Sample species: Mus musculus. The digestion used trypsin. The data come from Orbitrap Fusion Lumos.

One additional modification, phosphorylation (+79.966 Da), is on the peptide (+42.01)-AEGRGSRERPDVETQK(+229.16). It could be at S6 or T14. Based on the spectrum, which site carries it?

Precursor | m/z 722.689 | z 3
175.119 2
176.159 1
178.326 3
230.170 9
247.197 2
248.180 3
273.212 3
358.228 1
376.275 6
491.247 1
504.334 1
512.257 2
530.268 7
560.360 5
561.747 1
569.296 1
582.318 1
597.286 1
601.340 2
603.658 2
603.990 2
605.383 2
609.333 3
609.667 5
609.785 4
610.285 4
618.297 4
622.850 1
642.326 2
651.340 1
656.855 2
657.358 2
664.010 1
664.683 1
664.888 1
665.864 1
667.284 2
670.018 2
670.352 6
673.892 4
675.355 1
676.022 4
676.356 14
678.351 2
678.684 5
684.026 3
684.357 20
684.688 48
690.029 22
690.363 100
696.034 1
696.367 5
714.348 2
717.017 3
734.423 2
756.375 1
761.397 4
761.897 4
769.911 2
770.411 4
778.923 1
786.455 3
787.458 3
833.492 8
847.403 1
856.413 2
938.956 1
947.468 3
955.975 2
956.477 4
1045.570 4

Looking at y3 at 605.383, y5 at 833.492 and y7 at 1045.570, the match is with S6, not with T14. With the modification at S6, the peptide reads (+42.01)-AEGRGS(+79.97)RERPDVETQK(+229.16).

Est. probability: 0.99
Annotated peaks:
230.17 → tag ion
376.28 → y1
504.33 → y2
512.26 → b9-H3PO4²⁺
601.34 → y8²⁺
605.38 → y3
618.30 → b11-H3PO4²⁺
656.86 → y9-H2O²⁺
657.36 → y9-H2O²⁺ M+1
665.86 → y9²⁺
667.28 → b11²⁺
690.03 → precursor-H3PO4³⁺
717.02 → precursor-NH3³⁺
734.42 → y4
833.49 → y5
847.40 → y12-NH3²⁺
1045.57 → y7